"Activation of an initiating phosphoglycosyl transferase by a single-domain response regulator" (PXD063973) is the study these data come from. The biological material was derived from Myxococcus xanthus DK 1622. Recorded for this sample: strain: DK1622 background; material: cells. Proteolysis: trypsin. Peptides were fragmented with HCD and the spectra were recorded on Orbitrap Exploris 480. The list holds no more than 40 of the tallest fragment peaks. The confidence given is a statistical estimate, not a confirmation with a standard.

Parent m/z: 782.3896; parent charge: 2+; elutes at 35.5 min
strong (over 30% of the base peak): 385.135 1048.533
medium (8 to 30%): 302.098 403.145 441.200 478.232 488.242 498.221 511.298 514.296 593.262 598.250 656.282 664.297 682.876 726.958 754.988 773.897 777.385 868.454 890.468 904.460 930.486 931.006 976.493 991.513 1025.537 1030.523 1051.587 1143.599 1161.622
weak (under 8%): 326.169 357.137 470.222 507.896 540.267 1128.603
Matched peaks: 478.232 y4+; 593.262 y5+ +D; 664.297 y6+ +A; 777.385 y7+ +I; 890.468 y8+ +I; 991.513 y9+ +T; 1048.533 y10+ +G; 1161.622 y11+ +I; 302.098 b3+ +GDE; 403.145 b4+ +T; 1030.523 y10-H2O+; 1143.599 y11-H2O+; 385.135 b4-H2O+; 498.221 b5-H2O+; 656.282 b7-H2O+
Suggested sequence: GDETIGTIIADAMEK (0.90)
Elemental formula: C65H110N16O26S
Calculated monoisotopic mass: 1562.7498 Da
Precursor error: +9.5 ppm
Matched intensity: 58%
From protein: Chaperonin GroEL 2 (groEL2, Q1D2S1)
Residues: 153-167
Organism: Myxococcus xanthus
Peptide ends: one end was not made by the enzyme